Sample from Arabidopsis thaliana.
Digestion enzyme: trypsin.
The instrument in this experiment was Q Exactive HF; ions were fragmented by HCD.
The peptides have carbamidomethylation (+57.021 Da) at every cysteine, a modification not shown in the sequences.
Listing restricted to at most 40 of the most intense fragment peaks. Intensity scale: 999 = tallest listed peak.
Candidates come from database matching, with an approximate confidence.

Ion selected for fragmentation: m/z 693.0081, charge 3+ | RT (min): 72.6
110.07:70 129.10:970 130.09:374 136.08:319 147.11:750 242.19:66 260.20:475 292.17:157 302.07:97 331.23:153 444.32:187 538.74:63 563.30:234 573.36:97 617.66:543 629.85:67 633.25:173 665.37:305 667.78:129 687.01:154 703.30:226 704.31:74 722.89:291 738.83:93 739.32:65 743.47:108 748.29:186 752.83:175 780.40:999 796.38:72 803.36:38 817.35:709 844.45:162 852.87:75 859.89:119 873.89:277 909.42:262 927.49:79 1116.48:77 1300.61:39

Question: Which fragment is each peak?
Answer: 129.10 [y1-H2O]; 130.09 [y1-NH3]; 136.08 [Y immonium]; 147.11 [y1]; 242.19 [y2-H2O]; 260.20 [y2]; 292.17 [internal YK]; 331.23 [y3]; 444.32 [y4]; 538.74 [b9++]; 563.30 [y15+++]; 573.36 [y5]; 617.66 [y16+++]; 629.85 [y11++]; 633.25 [b5]; 665.37 [y12++]; 667.78 [b11++]; 687.01 [parent-H2O+++]; 703.30 [b12++]; 722.89 [y13++]; 743.47 [y7]; 748.29 [b6]; 752.83 [b13++]; 780.40 [y14++]; 817.35 [b14++]; 844.45 [y15++]; 873.89 [b15++]; 909.42 [b16++]

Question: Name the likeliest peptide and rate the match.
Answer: [Gln->pyro-Glu]-QDYKDDATREEAVELALK [0.99]